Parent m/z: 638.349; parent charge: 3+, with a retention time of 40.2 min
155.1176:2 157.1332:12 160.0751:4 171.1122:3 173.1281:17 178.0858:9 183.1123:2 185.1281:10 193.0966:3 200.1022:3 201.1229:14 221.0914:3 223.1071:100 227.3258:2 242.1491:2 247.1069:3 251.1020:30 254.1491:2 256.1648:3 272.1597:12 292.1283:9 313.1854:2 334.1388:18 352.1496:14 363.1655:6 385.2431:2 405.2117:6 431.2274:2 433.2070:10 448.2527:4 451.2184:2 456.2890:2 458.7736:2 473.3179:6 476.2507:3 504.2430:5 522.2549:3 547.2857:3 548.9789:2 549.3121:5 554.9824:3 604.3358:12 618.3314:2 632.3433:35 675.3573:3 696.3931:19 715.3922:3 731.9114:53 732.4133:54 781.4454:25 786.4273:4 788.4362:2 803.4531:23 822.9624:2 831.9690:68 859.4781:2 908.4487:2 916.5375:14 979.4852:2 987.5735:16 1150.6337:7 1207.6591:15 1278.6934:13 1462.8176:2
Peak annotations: 473.3179 [y4], 732.4133 [y6], 803.4531 [y7], 916.5375 [y8], 458.7736 [y8++], 987.5735 [y9], 1150.6337 [y10], 1207.6591 [y11], 604.3358 [y11++], 1278.6934 [y12], 696.3931 [y13++], 1462.8176 [y14], 731.9114 [y14++], 781.4454 [y15++], 831.9690 [y16++], 554.9824 [y16+++], 251.1020 [b2], 352.1496 [b3], 451.2184 [b4], 522.2549 [b5], 456.2890 [y4-NH3], 715.3922 [y6-NH3], 786.4273 [y7-NH3], 822.9624 [y16-H2O++], 334.1388 [b3-H2O], 433.2070 [b4-H2O], 504.2430 [b5-H2O], 908.4487 [b9-H2O], 979.4852 [b10-H2O], 223.1071 [a2], 632.3433 [parent-H2O+++], 157.1332 [internal-AI-CO], 171.1122 [internal-VA], 173.1281 [internal-TV-CO], 183.1123 [internal-TV-H2O], 185.1281 [internal-AI], 193.0966 [internal-GY-CO], 200.1022 [internal-AQ], 201.1229 [internal-TV], 221.0914 [internal-GY], 242.1491 [internal-IAG], 254.1491 [internal-TVA-H2O], 256.1648 [internal-AIA], 272.1597 [internal-TVA], 292.1283 [internal-AGY], 313.1854 [internal-LAQ], 363.1655 [internal-AGYA], 385.2431 [internal-TVAI], 405.2117 [internal-IAGY]
Shortlist:
1) SYTVAIAGYALAQMGRLK (0.99)
Chemical formula: C86H141N23O24S; Theoretical neutral mass: 1912.0241 Da; Intensity explained: 93%; Cleavages seen: 12 of 17; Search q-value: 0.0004; Measured neutral mass: 1912.025 Da; Order not fixed by the main ion series: S1-Y2, Q13-M14, G15-K18

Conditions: Conditions of this sample: material: plasma. Proteins were proteolysed with trypsin. MS/MS fragmentation: HCD.